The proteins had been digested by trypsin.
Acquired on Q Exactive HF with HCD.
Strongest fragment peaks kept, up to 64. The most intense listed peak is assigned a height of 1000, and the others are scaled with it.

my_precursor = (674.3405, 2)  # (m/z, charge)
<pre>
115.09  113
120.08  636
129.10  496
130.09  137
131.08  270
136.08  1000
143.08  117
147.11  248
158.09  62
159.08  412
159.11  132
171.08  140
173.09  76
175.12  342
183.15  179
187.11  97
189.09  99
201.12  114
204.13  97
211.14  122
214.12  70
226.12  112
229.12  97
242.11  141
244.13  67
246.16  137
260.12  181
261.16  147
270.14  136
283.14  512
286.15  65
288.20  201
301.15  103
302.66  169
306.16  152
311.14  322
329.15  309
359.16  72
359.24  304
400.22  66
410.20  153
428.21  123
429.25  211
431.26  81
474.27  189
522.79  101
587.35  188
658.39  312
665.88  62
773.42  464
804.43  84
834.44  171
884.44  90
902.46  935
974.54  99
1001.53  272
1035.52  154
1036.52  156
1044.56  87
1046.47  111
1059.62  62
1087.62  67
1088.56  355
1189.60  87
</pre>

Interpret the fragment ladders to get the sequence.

The 2+ precursor at m/z 674.3405 corresponds to a neutral mass of 1346.666 Da.

We read the y series from the C-terminus, starting from water plus a proton (19.018):
y1 175.12: +156.10 = R
y2 246.16: +71.04 = A
y3 359.24: +113.08 = L/I
y4 474.27: +115.03 = D
y5 587.35: +113.08 = L/I
y6 658.39: +71.04 = A
y7 773.42: +115.03 = D
y8 902.46: +129.04 = E
y9 1001.53: +99.07 = V
y10 1088.56: +87.03 = S
y11 1189.60: +101.04 = T
Going from the last y ion to the whole peptide (MH+): 158.07 = a gap that may be A + S, or G + T (this step gives no order)

b ladder, read from the N-terminal end, beginning with a proton (1.007):
b2 159.08: +158.07 = a gap that may be A + S, or G + T (this step gives no order)
b3 260.12: +101.04 = T

What the steps support is [gap 158.07]TSVEDALDLAR; they leave the rest open. L = Leu or Ile.

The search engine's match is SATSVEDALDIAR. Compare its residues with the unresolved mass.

158.07 = SA (calculated 158.069)
The whole peptide comes to 1346.668 Da, against 1346.666 measured.

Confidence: near certain, 99%
Matched peaks: 175.12 is y1, 246.16 is y2, 359.24 is y3, 474.27 is y4, 587.35 is y5, 658.39 is y6, 773.42 is y7, 902.46 is y8, 1001.53 is y9, 1088.56 is y10, 1189.60 is y11, 159.08 is b2, 260.12 is b3, 158.09 is y1-NH3, 884.44 is y8-H2O, 242.11 is b3-H2O, 329.15 is b4-H2O, 428.21 is b5-H2O, 131.08 is a2, 159.11 is int(SV-CO), 171.08 is int(TS-H2O), 173.09 is int(AT), 187.11 is int(SV), 189.09 is int(TS), 201.12 is int(VE-CO), 229.12 is int(VE)